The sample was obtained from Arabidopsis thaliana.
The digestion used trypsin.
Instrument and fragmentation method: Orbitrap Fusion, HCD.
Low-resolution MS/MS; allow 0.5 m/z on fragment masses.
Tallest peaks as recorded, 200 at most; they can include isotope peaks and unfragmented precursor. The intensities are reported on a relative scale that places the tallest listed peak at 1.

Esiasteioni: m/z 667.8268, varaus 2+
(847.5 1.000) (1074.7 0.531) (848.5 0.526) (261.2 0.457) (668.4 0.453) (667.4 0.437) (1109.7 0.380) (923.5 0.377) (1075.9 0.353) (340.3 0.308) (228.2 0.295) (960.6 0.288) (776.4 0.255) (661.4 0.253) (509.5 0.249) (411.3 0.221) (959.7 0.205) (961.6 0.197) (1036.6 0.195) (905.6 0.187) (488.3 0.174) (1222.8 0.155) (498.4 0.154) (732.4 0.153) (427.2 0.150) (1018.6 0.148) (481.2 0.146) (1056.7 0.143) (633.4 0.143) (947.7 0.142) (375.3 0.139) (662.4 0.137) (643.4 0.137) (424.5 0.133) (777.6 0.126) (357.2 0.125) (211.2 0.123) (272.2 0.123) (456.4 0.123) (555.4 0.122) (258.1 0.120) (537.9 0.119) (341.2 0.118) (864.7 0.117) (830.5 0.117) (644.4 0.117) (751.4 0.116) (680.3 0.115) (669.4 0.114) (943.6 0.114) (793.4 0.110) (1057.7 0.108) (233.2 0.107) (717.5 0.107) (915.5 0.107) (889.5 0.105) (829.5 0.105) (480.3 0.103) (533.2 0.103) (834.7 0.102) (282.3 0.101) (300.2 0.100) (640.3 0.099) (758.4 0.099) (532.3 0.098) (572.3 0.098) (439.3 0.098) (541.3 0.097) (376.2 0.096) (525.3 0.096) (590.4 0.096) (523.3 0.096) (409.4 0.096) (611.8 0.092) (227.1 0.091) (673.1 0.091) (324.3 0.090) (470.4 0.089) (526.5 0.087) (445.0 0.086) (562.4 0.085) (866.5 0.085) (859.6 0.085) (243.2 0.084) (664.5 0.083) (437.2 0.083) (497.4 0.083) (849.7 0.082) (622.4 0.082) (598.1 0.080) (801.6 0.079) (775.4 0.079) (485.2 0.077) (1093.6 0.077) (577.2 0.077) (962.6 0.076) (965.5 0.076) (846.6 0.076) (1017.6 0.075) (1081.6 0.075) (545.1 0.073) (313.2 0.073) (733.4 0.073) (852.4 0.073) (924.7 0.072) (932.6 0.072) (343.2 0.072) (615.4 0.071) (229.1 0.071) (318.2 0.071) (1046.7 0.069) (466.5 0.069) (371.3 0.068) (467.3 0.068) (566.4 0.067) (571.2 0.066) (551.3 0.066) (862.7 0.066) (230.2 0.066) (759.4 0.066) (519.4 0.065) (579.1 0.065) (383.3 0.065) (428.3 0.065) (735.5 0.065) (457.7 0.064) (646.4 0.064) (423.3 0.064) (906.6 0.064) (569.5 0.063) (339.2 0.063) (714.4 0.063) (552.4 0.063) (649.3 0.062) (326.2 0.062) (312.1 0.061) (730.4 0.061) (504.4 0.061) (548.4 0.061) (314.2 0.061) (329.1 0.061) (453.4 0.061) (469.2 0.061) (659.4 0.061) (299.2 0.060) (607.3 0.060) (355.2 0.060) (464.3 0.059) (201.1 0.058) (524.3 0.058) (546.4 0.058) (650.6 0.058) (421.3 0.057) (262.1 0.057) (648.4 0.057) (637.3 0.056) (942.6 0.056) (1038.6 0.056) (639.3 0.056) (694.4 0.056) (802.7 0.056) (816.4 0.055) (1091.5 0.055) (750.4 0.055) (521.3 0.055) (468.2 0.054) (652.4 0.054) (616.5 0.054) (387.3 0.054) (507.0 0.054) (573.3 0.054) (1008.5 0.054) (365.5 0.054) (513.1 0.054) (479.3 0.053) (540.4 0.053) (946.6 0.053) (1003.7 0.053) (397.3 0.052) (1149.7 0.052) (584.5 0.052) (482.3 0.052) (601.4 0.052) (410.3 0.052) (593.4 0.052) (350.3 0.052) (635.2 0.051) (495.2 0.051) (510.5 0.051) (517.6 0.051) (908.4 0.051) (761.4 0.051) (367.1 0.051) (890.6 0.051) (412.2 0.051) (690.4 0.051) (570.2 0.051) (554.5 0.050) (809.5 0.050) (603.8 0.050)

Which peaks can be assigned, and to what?
- 261.2: y2+
- 318.2: y3+
- 375.3: y4+
- 488.3: y5+
- 282.3: b3+
- 411.3: b4+
- 498.4: b5+
- 661.4: b6+
- 732.4: b7+
- 847.5: b8+
- 960.6: b9+
- 1017.6: b10+
- 1074.7: b11+
- 243.2: y2-H2O+
- 300.2: y3-H2O+
- 357.2: y4-H2O+
- 480.3: b5-H2O+
- 643.4: b6-H2O+
- 714.4: b7-H2O+
- 829.5: b8-H2O+
- 942.6: b9-H2O+
- 470.4: a5+ or y5-H2O+
- 412.2: b4+ isotope
- 662.4: b6+ isotope
- 733.4: b7+ isotope
- 848.5: b8+ isotope
- 961.6: b9+ isotope
- 1075.9: b11+ isotope

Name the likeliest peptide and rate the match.
APLESYADIGGLE - very strong, 99%

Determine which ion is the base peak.
Ion: b8+. m/z: 847.5. Corresponds to the first 8 residues (APLESYAD), charge 1+.